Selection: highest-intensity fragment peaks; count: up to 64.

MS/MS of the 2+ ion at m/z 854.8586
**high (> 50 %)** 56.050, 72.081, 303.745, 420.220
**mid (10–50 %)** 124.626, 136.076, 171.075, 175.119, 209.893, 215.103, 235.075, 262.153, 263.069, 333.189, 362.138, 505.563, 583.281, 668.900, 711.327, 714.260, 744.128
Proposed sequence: VDM[+15.9949]SEYQEQYSASR (99%)
Modifications: oxidation on M3 | Calculated mass: 1707.7046 Da | Mass error: -1.2 ppm | Explained intensity: 56% | Backbone bonds with an ion: 7 of 13 | Source protein: ATP-binding subunit ClpA (ClpA) (FTRO_0050940, A0A3F3H046) | Measured neutral mass: 1707.703 Da | Order not shown by the fragments: V1-D2, S4-Q9
Peak annotations:
| m/z | ion |
|---|---|
| 72.081 | Imm-V |
| 136.076 | Imm-Y |
| 175.119 | y1 |
| 215.103 | b2 |
| 235.075 | int(M[+15.9949]S) |
| 262.153 | y2 |
| 263.069 | int(DM[+15.9949]) |
| 333.189 | y3 |
| 362.138 | b3 |
| 420.220 | y4 |
| 583.281 | y5 |

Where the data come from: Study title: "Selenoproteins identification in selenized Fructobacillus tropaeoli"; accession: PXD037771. The sample analysed here came from Fructobacillus tropaeoli. Sample conditions: strain: CRL 2034; material: cell-free extract; medium: MRSf; time: 24 h growth; extract: size-exclusion chromatography selenium peak fraction, trypsin digest. The digesting enzyme was trypsin. Instrument: Q Exactive HF (fragmentation by HCD).